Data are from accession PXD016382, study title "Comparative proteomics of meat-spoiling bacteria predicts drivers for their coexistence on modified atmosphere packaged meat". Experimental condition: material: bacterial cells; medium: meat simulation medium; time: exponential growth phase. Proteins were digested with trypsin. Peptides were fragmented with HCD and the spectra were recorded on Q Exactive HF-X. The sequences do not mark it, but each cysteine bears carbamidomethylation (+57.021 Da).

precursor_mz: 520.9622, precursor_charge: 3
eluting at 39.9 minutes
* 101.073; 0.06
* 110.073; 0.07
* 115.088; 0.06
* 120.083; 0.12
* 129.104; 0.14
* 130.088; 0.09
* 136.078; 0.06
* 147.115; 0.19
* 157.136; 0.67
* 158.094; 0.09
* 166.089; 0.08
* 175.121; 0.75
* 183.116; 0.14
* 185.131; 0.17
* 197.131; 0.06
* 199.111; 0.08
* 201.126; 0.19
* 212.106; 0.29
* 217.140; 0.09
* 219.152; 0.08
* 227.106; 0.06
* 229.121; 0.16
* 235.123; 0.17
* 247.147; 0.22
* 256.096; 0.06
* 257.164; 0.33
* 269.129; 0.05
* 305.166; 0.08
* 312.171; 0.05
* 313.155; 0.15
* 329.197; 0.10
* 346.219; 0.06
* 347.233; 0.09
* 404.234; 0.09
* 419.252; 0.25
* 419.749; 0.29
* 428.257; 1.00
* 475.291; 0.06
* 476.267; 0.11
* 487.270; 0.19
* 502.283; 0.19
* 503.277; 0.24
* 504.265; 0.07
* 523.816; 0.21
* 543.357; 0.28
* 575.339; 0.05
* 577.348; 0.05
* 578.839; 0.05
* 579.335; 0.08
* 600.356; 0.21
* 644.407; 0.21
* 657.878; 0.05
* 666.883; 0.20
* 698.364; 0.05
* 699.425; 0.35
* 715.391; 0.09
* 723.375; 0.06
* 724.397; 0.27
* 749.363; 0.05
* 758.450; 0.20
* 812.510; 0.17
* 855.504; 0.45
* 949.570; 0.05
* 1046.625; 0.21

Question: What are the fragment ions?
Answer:
imm. Q 101.07
imm. H 110.07
y1-NH3 158.09
y1 175.12
a2 201.13
b2 229.12
y3-NH3 312.17
GTPG internal 313.16
y3 329.20
y9(2+) 475.29
QPHI internal 476.27
y5 487.27
y10(2+) 523.82
y11-H2O(2+) 578.84
y11-NH3(2+) 579.34
y6 600.36
y13-H2O(2+) 657.88
y13(2+) 666.88
y7 699.43
y14-H2O(2+) 715.39
y14(2+) 724.40
b7 749.36
y8 812.51
y9 949.57
y10 1046.63

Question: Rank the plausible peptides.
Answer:
#1 LN(deam)GTQPHIVIGTPGR	very strong, 99%

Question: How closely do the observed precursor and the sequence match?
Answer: Computed m/z 520.9546, giving +14.6 ppm error.